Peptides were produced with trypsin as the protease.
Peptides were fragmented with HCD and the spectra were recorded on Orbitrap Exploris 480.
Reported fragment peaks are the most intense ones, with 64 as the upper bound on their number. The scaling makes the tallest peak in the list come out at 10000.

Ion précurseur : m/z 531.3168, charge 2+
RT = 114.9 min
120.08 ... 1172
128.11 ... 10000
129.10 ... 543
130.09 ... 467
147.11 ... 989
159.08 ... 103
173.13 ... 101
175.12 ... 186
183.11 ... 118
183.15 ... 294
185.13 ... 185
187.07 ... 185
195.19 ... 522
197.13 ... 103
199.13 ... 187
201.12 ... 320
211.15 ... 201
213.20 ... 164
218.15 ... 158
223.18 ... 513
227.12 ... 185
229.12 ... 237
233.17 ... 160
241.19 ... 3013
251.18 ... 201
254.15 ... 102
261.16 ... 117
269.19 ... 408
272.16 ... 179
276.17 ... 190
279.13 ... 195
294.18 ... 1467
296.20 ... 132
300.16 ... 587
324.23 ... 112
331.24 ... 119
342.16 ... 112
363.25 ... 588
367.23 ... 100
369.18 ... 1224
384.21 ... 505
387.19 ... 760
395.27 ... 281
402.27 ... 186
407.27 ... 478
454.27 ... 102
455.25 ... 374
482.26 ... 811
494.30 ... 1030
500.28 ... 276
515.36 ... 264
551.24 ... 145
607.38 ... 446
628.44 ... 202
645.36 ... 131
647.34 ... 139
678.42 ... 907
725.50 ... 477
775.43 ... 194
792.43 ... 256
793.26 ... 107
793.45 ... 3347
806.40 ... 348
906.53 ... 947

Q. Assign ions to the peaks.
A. 147.11 -> y(1), 294.18 -> y(2), 407.27 -> y(3), 494.30 -> y(4), 607.38 -> y(5), 678.42 -> y(6), 793.45 -> y(7), 906.53 -> y(8), 269.19 -> b(2), 384.21 -> b(3), 455.25 -> b(4), 130.09 -> y(1)-NH3, 276.17 -> y(2)-H2O, 775.43 -> y(7)-H2O, 251.18 -> b(2)-H2O, 128.11 -> a(1), 241.19 -> a(2), 159.08 -> internal-DA-CO, 173.13 -> internal-LS-CO, 183.11 -> internal-LS-H2O, 185.13 -> internal-AL, 187.07 -> internal-DA, 201.12 -> internal-LS, 229.12 -> internal-LD, 233.17 -> internal-LF-CO, 254.15 -> internal-ALS-H2O, 261.16 -> internal-LF, 272.16 -> internal-ALS, 300.16 -> internal-LDA, 387.19 -> internal-DALS, 120.08 -> immonium F

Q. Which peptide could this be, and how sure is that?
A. (ac)-LLDALSLFK
P(correct): 85%

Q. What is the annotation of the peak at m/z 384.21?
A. m/z 384.21, ion b(3), the first 3 residues (LLD), charge 1+.